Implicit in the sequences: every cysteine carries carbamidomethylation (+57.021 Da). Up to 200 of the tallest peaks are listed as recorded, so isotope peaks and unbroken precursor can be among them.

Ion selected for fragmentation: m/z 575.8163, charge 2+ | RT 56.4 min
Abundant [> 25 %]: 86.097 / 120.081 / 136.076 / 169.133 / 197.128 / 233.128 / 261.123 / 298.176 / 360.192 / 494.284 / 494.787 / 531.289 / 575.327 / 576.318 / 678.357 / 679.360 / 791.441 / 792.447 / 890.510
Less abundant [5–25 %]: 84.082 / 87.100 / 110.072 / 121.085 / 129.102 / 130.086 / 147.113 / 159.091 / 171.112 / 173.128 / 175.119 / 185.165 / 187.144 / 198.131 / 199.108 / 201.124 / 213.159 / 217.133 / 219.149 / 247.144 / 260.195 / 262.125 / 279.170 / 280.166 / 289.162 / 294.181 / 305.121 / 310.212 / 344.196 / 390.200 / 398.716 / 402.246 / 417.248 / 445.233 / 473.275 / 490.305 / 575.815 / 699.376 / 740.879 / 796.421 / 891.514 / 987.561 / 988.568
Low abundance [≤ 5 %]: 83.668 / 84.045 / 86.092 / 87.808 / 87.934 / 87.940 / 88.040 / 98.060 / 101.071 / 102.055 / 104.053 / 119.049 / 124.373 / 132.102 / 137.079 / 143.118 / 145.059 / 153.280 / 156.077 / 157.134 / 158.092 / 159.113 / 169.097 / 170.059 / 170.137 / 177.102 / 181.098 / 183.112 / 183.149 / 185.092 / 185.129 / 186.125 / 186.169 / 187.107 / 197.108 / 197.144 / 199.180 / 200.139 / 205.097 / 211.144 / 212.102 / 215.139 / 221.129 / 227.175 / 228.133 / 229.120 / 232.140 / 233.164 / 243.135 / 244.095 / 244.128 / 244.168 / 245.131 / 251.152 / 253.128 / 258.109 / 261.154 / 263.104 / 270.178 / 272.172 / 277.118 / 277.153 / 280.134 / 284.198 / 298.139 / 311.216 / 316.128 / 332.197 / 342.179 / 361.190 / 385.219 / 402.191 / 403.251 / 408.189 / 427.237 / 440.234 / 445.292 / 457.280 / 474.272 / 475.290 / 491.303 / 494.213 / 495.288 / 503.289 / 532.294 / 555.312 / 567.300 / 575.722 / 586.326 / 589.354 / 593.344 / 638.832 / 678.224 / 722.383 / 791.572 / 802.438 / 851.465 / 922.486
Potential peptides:
1) YPVIFEIGGR (confidence 99%)
PTMs: none | Chemical formula: C55H83N13O14 | Theoretical neutral mass: 1149.6182 Da | Precursor error: -0.2 ppm | Intensity explained: 69% | Bond coverage: 9 of 9 | Residues whose order the peaks leave open: none
What each peak is: {"84.045": "imm. E-H2O", "86.097": "imm. L/I", "87.100": "imm. L/I iso1", "102.055": "imm. E", "120.081": "imm. F", "121.085": "imm. F iso1", "136.076": "imm. Y", "137.079": "imm. Y iso1", "143.118": "int IG-CO", "158.092": "y1-NH3+", "169.133": "int PV-CO", "170.137": "int PV-CO iso1", "171.112": "int IG", "175.119": "y1+", "185.165": "int VI-CO", "186.169": "int VI-CO iso1", "197.128": "int PV", "198.131": "int PV iso1", "213.159": "int VI", "215.139": "int EI-CO", "228.133": "int IGG", "232.140": "y2+", "233.128": "a2+", "243.135": "int EI", "261.123": "b2+", "262.125": "b2+ iso1", "277.118": "int FE", "289.162": "y3+", "310.212": "int PVI", "311.216": "int PVI iso1", "332.197": "a3+", "342.179": "b3-H2O+", "360.192": "b3+", "385.219": "y4-NH3+", "390.200": "int IFE", "402.246": "y4+", "403.251": "y4+ iso1", "457.280": "int PVIF", "473.275": "b4+", "494.284": "y9++", "494.787": "y9++ iso1", "495.288": "y9++ iso2", "503.289": "int IFEI", "531.289": "y5+", "532.294": "y5+ iso1", "567.300": "parent-NH3++", "575.815": "parent++", "586.326": "int PVIFE", "678.357": "y6+", "679.360": "y6+ iso1", "791.441": "y7+", "792.447": "y7+ iso1", "890.510": "y8+", "891.514": "y8+ iso1", "987.561": "y9+", "988.568": "y9+ iso1"}

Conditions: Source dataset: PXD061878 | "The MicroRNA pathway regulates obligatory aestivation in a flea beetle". The origin of the sample is Psylliodes chrysocephalus. The sample: material: whole body, adult females (pool of 4). Protein cleavage by trypsin. These are HCD spectra acquired on Q Exactive.